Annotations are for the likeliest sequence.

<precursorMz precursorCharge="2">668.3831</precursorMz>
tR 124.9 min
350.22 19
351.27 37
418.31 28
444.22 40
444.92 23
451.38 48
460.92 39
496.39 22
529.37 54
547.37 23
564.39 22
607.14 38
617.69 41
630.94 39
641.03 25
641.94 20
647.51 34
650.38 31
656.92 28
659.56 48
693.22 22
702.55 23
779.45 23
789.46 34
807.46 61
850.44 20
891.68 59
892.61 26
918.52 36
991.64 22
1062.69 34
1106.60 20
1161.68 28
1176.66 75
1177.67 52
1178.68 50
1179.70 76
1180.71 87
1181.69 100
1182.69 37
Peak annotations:
- 418.31: b1
- 529.37: y5
- 547.37: b2
- 650.38: a3
- 659.56: p-H2O++
- 779.45: a4
- 789.46: y7
- 807.46: b4
- 918.52: y8
- 991.64: b6
- 1062.69: b7
- 1161.68: b8
Putative IDs:
1. [TMTpro]-LEMELAAVR (prob. 99%)
Mods: a TMTpro tag on the N-terminus | Formula: C52[13C]7H103N13[15N]2O17S | Calculated monoisotopic mass: 1334.7553 Da | Precursor error: -2.7 ppm | Bond coverage: 6 of 8 | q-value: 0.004 | Protein match: Angiomotin-like protein 1 (AMOTL1, Q8IY63) | Measured neutral mass: 1334.752 Da

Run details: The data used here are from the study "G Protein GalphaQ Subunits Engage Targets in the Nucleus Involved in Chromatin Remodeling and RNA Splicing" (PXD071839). Source species: Homo sapiens. Recorded for this sample: strain: HEK293A; material: cells; extract: streptavidin pulldown of biotinylated proteins; multiplexed conditions: Galphaq(Q209L)-TurboID, Galphaq(wild type)-TurboID, TurboID-CaaX control. The peptides come from proteins digested with trypsin. Note that the data were acquired on Orbitrap Fusion with CID fragmentation. Expect fragment mass errors of up to 0.5 m/z.